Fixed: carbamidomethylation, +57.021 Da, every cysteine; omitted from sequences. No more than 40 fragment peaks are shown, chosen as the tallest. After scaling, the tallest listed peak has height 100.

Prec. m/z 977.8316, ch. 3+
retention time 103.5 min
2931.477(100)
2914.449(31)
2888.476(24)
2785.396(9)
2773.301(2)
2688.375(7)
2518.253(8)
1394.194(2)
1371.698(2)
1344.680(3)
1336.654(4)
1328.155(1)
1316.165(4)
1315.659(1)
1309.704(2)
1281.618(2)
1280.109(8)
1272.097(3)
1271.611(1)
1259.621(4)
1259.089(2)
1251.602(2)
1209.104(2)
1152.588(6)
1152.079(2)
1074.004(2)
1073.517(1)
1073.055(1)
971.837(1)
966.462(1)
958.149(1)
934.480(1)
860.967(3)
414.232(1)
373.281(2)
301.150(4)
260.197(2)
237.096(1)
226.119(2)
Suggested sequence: [Carbamyl]-SLGITNPEEIDRYSLRQEANNDILK
Certainty: 0.40
Not ruled out: another sequence or form, probability 0.60
Precursor neutral mass: 2930.473 Da
Labelled peaks: 226.119: b2-H2O, 260.197: y2, 301.150: b3, 373.281: y3, 414.232: b4, 934.480: y24^3, 966.462: b9-H2O, 971.837: parent-H2O^3, 1152.079: y19^2, 1152.588: y19^2 iso1, 1209.104: y20^2, 1259.621: y21^2, 1271.611: b22-NH3^2, 1280.109: b22^2, 1316.165: y22^2, 1328.155: b23-NH3^2, 1336.654: b23^2, 1344.680: y23^2, 2518.253: y21, 2688.375: y23, 2785.396: b24, 2931.477: parent

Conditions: The origin of the sample is Salmonella enterica subsp. enterica serovar Typhimurium str. 14028S. Cleaved with trypsin. The experiment used Q Exactive as its mass spectrometer.